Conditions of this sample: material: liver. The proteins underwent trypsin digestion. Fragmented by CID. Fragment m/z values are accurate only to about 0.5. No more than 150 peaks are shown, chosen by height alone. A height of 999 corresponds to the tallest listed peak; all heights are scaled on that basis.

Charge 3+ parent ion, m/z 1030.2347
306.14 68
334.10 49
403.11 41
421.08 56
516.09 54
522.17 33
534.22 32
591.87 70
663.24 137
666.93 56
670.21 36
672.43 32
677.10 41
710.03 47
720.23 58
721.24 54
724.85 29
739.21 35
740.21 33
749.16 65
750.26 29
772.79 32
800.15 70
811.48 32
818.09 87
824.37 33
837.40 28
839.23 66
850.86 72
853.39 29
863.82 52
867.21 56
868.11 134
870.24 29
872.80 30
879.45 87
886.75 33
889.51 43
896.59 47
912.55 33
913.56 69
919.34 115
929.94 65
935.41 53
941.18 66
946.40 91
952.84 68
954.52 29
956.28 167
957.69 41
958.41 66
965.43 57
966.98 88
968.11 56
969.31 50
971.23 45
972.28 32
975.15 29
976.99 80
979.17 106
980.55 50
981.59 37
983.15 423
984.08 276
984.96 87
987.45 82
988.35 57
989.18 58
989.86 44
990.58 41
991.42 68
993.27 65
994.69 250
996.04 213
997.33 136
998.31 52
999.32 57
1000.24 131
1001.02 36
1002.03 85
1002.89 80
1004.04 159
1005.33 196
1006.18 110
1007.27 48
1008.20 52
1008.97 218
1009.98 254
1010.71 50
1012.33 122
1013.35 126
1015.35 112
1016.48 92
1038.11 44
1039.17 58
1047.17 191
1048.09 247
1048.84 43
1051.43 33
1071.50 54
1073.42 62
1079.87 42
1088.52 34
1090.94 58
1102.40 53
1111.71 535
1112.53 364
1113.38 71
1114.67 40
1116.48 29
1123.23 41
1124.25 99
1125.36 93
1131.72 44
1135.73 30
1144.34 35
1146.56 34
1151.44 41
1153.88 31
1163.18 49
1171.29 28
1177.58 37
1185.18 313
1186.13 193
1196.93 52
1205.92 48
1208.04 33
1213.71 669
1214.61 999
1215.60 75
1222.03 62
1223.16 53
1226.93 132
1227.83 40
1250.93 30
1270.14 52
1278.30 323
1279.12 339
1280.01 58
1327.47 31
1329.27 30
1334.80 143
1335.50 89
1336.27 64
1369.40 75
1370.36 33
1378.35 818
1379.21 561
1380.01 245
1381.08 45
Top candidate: [+57.0215]-YISLEGFEQPVAVFLGVPFAKPPLGSLR
Estimated probability: 35%
Other contenders: none of these (confidence 65%)
Observed mass: 3087.682 Da
Explained peaks: 334.10 b2; 534.22 b4; 663.24 b5; 919.34 y26+++; 983.15 y19++; 1047.17 y20++; 1111.71 y21++ or b20++; 1185.18 y22++; 1213.71 y23++; 1278.30 y24++; 1334.80 y25++; 1378.35 y26++